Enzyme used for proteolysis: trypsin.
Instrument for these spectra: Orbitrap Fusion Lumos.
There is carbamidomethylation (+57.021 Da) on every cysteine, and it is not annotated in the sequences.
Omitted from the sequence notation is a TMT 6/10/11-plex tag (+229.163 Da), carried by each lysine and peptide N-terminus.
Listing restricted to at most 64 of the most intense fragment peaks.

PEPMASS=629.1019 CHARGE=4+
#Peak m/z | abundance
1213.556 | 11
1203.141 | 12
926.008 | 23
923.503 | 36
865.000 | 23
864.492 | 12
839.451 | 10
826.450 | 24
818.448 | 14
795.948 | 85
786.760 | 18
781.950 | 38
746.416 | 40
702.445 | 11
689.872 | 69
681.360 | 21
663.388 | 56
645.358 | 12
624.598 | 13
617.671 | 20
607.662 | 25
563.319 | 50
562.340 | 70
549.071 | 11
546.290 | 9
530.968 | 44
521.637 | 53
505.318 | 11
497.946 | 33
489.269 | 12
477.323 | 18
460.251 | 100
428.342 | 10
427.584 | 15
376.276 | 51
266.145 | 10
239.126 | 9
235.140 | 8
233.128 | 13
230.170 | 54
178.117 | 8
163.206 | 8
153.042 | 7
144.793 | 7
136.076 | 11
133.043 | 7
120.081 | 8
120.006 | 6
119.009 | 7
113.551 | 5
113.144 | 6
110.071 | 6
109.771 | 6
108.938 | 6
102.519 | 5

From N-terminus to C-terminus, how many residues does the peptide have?
The peptide is 15 residues long.

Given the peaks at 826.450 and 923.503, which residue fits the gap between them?
The spacing of 97.053 matches proline (P), whose residue mass is 97.053.

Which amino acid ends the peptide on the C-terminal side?
The residue is lysine (K).

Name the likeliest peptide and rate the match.
EFKDREDLVPYTGEK, probability 99%

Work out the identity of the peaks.
376.276  y1
505.318  y2
562.340  y3
663.388  y4
826.450  y5
923.503  y6
689.872  b7++
460.251  b7+++
746.416  b8++
497.946  b8+++
795.948  b9++
530.968  b9+++
563.319  b10+++
926.008  b11++
617.671  b11+++
681.360  b7-NH3++
624.598  precursor-H2O++++
120.081  imm. F
136.076  imm. Y
230.170  intact tag

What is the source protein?
Tropomodulin 1 (TMOD1, A0ABI7WQX6), residues 77 to 91.